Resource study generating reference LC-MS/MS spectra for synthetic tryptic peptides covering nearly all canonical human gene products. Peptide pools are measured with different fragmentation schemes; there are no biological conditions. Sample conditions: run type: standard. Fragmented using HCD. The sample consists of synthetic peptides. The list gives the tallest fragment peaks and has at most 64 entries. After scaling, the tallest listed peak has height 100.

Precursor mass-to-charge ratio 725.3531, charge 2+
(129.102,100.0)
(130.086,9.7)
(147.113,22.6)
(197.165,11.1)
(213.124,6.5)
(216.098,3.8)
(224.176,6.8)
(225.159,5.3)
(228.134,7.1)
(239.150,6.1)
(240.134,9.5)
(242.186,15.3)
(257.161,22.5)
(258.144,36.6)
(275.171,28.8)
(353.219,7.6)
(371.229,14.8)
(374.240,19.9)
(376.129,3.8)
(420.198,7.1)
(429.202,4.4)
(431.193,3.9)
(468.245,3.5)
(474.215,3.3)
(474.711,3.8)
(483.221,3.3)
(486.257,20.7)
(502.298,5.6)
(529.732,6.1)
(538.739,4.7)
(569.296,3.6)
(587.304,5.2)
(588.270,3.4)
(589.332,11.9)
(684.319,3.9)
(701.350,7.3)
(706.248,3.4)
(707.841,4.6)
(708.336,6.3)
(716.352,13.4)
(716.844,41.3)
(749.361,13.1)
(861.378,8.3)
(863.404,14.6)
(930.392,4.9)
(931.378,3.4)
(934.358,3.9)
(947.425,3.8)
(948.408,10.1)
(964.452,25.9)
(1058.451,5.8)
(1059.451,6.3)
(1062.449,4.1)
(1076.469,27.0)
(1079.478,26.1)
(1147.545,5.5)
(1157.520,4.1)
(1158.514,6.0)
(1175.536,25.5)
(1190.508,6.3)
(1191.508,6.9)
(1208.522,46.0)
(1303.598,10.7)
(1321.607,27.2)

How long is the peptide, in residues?
It has 12 residues.

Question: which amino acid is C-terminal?
Lysine, written K.

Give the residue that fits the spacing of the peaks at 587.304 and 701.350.
Here the gap is 114.046, a match for asparagine (N) with its residue mass of 114.043.

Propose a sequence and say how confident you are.
KLEDTNC[+57.0215]SQVQK - 99%

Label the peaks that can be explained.
m/z 129.10: y1-18
m/z 1208.52: y10
m/z 716.84: prec-17^2
m/z 258.14: y2-17
m/z 275.17: y2
m/z 1321.61: y11
m/z 1076.47: b9
m/z 1079.48: y9
m/z 964.45: y8
m/z 1175.54: b10
m/z 147.11: y1
m/z 257.16: y2-18
m/z 486.26: b4
m/z 374.24: y3
m/z 242.19: b2
m/z 371.23: b3
m/z 863.40: y7
m/z 716.35: prec-18^2
m/z 749.36: y6
m/z 589.33: y5
m/z 1303.60: b11
m/z 948.41: b8
m/z 130.09: y1-17
m/z 861.38: b7
m/z 353.22: b3-18
m/z 701.35: b6
m/z 228.13: int. QV
m/z 1191.51: y10-18 M+1
m/z 224.18: b2-18
m/z 1190.51: y10-18
m/z 1059.45: b9-17
m/z 529.73: b9-18^2
m/z 1158.51: b10-17
m/z 1058.45: b9-18
m/z 502.30: y4
m/z 1147.55: a10
m/z 225.16: b2-17
m/z 587.30: b5
m/z 930.39: b8-18
m/z 538.74: b9^2
m/z 1062.45: y9-17
m/z 1157.52: b10-18
m/z 684.32: b6-17
m/z 431.19: b7^2
m/z 216.10: int. TN
m/z 947.43: y8-17
m/z 376.13: int. TNC[+57.0215]
m/z 474.71: b8^2
m/z 569.30: b5-18
m/z 468.25: b4-18
m/z 588.27: b10^2
m/z 931.38: b8-17
m/z 474.22: y8-17^2

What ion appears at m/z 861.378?
The ion b7 accounts for m/z 861.378: the first 7 residues (KLEDTNC), charge 1+.

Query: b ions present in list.
b2, b3, b4, b5, b6, b7, b8, b9, b10 and b11.

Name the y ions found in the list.
y1, y2, y3, y4, y5, y6, y7, y8, y9, y10 and y11.

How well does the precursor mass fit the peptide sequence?
Since the calculated m/z is 725.3537, the error works out to -0.9 ppm.